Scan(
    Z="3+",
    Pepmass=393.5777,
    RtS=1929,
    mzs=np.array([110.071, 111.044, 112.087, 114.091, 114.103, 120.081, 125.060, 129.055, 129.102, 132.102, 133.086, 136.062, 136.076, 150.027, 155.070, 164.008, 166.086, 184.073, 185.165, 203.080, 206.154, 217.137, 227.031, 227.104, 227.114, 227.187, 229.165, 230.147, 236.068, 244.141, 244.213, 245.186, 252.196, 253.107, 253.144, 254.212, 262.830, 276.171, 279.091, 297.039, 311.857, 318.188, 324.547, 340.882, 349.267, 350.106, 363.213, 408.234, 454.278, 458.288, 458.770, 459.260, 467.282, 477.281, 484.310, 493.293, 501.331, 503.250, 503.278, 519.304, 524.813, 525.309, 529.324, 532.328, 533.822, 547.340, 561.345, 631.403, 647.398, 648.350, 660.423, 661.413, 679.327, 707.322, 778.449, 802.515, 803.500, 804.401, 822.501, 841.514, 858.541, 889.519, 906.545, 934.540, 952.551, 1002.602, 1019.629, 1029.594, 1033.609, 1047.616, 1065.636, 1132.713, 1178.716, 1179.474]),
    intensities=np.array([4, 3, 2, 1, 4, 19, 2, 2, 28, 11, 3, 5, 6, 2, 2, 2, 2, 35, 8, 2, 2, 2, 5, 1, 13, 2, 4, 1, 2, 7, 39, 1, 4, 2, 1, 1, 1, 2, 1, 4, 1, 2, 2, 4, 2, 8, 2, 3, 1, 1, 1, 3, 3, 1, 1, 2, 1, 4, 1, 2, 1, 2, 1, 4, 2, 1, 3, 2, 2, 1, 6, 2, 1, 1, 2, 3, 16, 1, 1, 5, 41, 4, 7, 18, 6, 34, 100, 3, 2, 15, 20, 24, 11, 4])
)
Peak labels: 112.087: imm. R-NH3; 114.091: y1-H2O; 120.081: imm. F; 132.102: y1; 227.114: b2-NH3; 244.141: b2; 245.186: y2; 363.213: a3; 458.770: b7-H2O++; 459.260: b7-NH3++; 519.304: b4; 532.328: y4; 647.398: b5; 660.423: y5; 803.500: b6; 906.545: a7; 934.540: b7; 1019.629: a8; 1047.616: b8; 1178.716: precursor
Peptide: SRFKKRMLI
Probability correct: 0.99
Other contenders: nothing close
Modifications: none | Molecular formula: C53H95N17O11S | Monoisotopic mass: 1177.7118 Da | Cleavages seen: 6 of 8 | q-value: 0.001 | From protein: Integrator complex subunit 6 (INTS6, Q9UL03) | Protein positions: 856-864 | Observed mass: 1177.711 Da

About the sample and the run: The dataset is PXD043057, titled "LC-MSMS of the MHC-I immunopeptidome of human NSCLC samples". Origin (species): Homo sapiens. Sample details: material: lung tumor tissue; clinical group: non-small cell lung carcinoma; extract: MHC class I immunoprecipitation (W6/32), eluted peptides. Undigested sample; no protease applied. Instrument of acquisition: orbitrap.